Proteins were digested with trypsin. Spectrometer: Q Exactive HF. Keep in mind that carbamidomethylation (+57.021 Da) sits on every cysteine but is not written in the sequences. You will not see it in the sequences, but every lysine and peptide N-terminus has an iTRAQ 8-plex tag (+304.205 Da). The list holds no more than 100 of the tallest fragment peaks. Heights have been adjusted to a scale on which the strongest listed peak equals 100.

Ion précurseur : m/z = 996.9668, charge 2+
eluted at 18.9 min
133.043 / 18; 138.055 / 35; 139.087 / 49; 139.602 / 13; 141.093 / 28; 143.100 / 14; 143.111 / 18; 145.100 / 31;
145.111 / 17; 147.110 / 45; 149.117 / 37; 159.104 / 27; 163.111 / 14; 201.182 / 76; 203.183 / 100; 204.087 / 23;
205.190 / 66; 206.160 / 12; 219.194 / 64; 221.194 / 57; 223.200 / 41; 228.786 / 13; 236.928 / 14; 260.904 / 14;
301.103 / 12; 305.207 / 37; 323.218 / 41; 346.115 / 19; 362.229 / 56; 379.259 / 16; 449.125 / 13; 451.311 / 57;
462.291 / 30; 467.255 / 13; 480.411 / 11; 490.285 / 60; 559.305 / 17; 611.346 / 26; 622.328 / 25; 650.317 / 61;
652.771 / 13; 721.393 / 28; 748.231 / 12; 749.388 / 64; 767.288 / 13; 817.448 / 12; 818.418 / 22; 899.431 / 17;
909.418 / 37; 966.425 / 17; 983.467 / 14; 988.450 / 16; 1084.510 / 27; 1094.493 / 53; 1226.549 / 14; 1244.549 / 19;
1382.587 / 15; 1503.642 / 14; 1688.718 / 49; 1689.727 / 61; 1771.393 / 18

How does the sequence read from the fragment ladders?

At charge 2+, a precursor m/z of 996.9668 gives a neutral mass of 1991.919 Da.

y ions: C-terminus first, starting mass water plus a proton (19.018):
y1 451.311: +432.293 = K(+304.21)
y2 611.346: +160.035 = C(+57.02)
y4 899.431: +288.085 = perhaps C(+57.02) + Q (order unknown)
y6 1084.510: +185.079 = perhaps A + N, or G + Q (order unknown)
y7 1244.549: +160.039 = C(+57.02)
y9 1503.642: +259.093 = perhaps C(+57.02) + V, or M + Q (order unknown)
Gap from the last y ion to MH+: 489.28 = perhaps A + N, or G + Q, after taking off the terminal +304.21 (order unknown)

For the b series, read from the N-terminus and start from a proton (1.007):
b1 362.229: +361.222 = G with the terminal +304.21
b2 490.285: +128.056 = Q
b3 650.317: +160.032 = C(+57.02)
b4 749.388: +99.071 = V
b5 909.418: +160.030 = C(+57.02)
b6 966.425: +57.007 = G
b7 1094.493: +128.068 = Q
b9 1382.587: +288.094 = perhaps C(+57.02) + Q (order unknown)
Gap from the last b ion to MH+ - H2O: 592.33 = perhaps C(+57.02) + K(+304.21) (order unknown)

From these steps alone: GQCVCGQ[288.094 Da]CK.

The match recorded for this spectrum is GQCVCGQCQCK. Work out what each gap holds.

288.094 = C[+57.0215]Q (calculated 288.089)
Total: 1991.926 Da calculated, 1991.919 Da from the precursor.

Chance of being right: 99%
Assignments: [(133.043, "C(cam) immonium"), (346.115, "int(CGQ)"), (362.229, "b1"), (449.125, "int(CQC)"), (451.311, "y1"), (462.291, "a2"), (490.285, "b2"), (611.346, "y2"), (622.328, "a3"), (650.317, "b3"), (721.393, "y3-H2O"), (749.388, "b4"), (899.431, "y4"), (909.418, "b5"), (966.425, "b6"), (988.450, "p-NH3++"), (1084.510, "y6"), (1094.493, "b7"), (1244.549, "y7"), (1382.587, "b9"), (1503.642, "y9")]